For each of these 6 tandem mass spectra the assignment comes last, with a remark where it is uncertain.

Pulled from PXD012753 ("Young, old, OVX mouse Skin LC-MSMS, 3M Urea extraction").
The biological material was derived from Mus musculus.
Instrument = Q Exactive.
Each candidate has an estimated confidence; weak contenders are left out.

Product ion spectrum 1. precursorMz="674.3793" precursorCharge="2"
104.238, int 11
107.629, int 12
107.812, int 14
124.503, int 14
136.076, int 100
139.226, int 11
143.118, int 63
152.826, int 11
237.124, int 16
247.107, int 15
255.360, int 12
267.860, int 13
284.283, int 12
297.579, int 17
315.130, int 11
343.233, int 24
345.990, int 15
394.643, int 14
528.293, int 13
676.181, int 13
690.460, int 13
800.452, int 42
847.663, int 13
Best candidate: not identified

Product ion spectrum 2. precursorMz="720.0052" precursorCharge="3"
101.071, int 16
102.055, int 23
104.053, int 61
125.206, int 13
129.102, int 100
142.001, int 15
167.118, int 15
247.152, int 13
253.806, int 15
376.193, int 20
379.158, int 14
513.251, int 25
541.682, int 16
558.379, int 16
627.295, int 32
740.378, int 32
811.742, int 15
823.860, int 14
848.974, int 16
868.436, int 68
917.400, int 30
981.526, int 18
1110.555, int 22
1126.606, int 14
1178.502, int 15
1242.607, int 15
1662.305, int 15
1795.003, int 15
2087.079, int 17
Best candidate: not identified

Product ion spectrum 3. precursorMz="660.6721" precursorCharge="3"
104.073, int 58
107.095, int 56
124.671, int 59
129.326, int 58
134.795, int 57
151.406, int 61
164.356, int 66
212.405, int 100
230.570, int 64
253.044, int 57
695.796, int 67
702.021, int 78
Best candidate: no reliable match

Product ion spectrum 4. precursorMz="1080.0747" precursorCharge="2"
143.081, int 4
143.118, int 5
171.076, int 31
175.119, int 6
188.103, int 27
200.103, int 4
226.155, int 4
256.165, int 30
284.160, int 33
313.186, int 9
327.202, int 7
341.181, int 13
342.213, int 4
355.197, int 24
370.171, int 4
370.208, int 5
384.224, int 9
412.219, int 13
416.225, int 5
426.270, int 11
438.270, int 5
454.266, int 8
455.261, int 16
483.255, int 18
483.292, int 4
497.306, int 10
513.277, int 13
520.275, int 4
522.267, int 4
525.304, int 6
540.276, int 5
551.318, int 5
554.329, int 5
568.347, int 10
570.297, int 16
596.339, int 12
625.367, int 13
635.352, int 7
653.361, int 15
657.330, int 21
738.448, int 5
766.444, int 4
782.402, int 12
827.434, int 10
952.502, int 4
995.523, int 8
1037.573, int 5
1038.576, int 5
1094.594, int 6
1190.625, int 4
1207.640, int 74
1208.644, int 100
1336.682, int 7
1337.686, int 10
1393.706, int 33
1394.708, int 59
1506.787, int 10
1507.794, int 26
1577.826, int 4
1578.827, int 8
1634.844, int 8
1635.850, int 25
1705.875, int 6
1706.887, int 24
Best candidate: GLP[Oxidation]GIAGALGEP[Oxidation]GPLGISGPP[Oxidation]GAR
Estimated probability: 0.95
Lower-ranked matches: GLP[Oxidation]GIAGALGEP[Oxidation]GPLGISGP[Oxidation]PGAR 0.05
Peak assignments (first sequence):
143.081, int 4 = none
143.118, int 5 = a2
171.076, int 31 = none
175.119, int 6 = y1
188.103, int 27 = none
200.103, int 4 = AGA internal
226.155, int 4 = none
256.165, int 30 = a3
284.160, int 33 = b3
313.186, int 9 = a4
327.202, int 7 = none
341.181, int 13 = b4
342.213, int 4 = none
355.197, int 24 = P[Oxidation]GIA internal
370.171, int 4 = none
370.208, int 5 = none
384.224, int 9 = none
412.219, int 13 = P[Oxidation]GIAG internal
416.225, int 5 = y4
426.270, int 11 = a5
438.270, int 5 = none
454.266, int 8 = b5
455.261, int 16 = none
483.255, int 18 = P[Oxidation]GIAGA internal
483.292, int 4 = none
497.306, int 10 = a6
513.277, int 13 = y5
520.275, int 4 = none
522.267, int 4 = none
525.304, int 6 = b6
540.276, int 5 = none
551.318, int 5 = P[Oxidation]GPLGI internal
554.329, int 5 = none
568.347, int 10 = none
570.297, int 16 = y6
596.339, int 12 = none
625.367, int 13 = a8
635.352, int 7 = b8-H2O
653.361, int 15 = b8
657.330, int 21 = y7
738.448, int 5 = a9
766.444, int 4 = b9
782.402, int 12 = none
827.434, int 10 = y9
952.502, int 4 = b11
995.523, int 8 = none
1037.573, int 5 = y11
1038.576, int 5 = y11 M+1
1094.594, int 6 = y12
1190.625, int 4 = none
1207.640, int 74 = y13
1208.644, int 100 = y13 M+1
1336.682, int 7 = y14
1337.686, int 10 = y14 M+1
1393.706, int 33 = y15
1394.708, int 59 = none
1506.787, int 10 = y16
1507.794, int 26 = none
1577.826, int 4 = y17
1578.827, int 8 = none
1634.844, int 8 = y18
1635.850, int 25 = none
1705.875, int 6 = y19
1706.887, int 24 = none

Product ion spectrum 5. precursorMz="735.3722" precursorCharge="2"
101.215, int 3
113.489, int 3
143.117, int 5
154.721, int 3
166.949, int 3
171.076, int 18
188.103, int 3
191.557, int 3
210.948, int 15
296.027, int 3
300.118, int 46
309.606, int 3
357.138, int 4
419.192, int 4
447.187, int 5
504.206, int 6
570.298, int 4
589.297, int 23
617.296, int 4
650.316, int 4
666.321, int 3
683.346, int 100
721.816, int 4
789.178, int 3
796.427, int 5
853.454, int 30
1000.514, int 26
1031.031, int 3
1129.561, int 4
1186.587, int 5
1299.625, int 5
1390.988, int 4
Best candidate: GLP[Oxidation]GEFGLP[Oxidation]GPAGP[Oxidation]R
Estimated probability: 0.50
Lower-ranked matches: GLP[Oxidation]GEFGLP[Oxidation]GP[Oxidation]AGPR 0.45
Peak assignments (first sequence):
101.215, int 3 = none
113.489, int 3 = none
143.117, int 5 = a2
154.721, int 3 = none
166.949, int 3 = none
171.076, int 18 = P[Oxidation]G internal
188.103, int 3 = none
191.557, int 3 = none
210.948, int 15 = none
296.027, int 3 = none
300.118, int 46 = P[Oxidation]GE internal
309.606, int 3 = none
357.138, int 4 = none
419.192, int 4 = none
447.187, int 5 = P[Oxidation]GEF internal
504.206, int 6 = P[Oxidation]GEFG internal
570.298, int 4 = y6
589.297, int 23 = a6
617.296, int 4 = b6
650.316, int 4 = y13++
666.321, int 3 = y7-NH3
683.346, int 100 = y7
721.816, int 4 = none
789.178, int 3 = none
796.427, int 5 = y8
853.454, int 30 = y9
1000.514, int 26 = y10
1031.031, int 3 = none
1129.561, int 4 = y11
1186.587, int 5 = y12
1299.625, int 5 = y13
1390.988, int 4 = none

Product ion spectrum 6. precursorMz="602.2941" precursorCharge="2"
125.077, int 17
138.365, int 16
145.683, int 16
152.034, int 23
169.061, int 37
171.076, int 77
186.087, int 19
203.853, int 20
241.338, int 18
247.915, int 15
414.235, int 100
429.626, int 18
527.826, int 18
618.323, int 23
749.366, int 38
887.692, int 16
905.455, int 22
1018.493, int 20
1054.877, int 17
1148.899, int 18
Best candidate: unidentified